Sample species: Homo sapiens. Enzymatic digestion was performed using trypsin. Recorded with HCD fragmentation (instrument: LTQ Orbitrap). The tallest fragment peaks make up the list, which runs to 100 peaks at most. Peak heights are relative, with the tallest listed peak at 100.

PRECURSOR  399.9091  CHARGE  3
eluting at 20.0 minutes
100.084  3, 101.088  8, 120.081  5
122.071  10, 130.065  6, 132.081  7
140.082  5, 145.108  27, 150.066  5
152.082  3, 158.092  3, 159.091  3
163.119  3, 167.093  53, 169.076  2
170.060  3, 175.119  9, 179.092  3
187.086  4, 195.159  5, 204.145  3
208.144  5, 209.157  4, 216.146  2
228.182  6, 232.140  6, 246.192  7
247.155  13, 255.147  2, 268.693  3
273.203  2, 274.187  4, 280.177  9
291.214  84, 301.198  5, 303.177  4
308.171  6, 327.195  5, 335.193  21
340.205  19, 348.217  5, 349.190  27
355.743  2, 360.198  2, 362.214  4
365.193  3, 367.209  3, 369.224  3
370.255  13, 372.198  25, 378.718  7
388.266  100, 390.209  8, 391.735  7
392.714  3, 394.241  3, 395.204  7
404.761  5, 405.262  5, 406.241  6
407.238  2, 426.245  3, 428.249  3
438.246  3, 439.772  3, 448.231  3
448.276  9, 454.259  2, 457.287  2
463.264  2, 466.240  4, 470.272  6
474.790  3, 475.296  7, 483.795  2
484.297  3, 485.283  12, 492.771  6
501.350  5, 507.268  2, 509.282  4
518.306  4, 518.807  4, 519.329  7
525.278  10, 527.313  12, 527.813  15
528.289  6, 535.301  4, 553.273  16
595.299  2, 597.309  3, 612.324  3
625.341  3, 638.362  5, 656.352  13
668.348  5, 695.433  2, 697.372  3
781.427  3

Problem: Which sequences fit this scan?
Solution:
  [+144.1021]-SASLH[+57.0215]LPK[+144.1021] (prob. 0.90)

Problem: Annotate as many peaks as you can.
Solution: y2 at 388.27 | y1 at 291.21 | intact tag at 145.11 | b5 2+ at 349.19 | b3-H2O at 372.20 | y2-H2O at 370.26 | b4-H2O at 485.28 | y6 2+ at 448.28 | b3 at 390.21 | SLH[+57.0215] internal at 395.20 | b1 at 232.14 | y4 2+ at 348.22 | y3 at 501.35 | y5 2+ isotope at 405.26 | y5 2+ at 404.76 | ASLH[+57.0215] internal at 466.24 | b2 at 303.18 | a3 at 362.21 | LH[+57.0215]LP internal at 518.31 | y1-NH3 at 274.19 | y7-H2O 2+ at 474.79 | a1 at 204.15 | y7 2+ isotope at 484.30 | b5 at 697.37 | y7 2+ at 483.80 | b7 2+ at 454.26 | y4 at 695.43 | y1-H2O at 273.20

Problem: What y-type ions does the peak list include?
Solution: y1, y2, y3, y4, y5, y6 and y7.

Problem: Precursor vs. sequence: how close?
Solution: Calculated m/z: 399.9113; error: -5.5 ppm.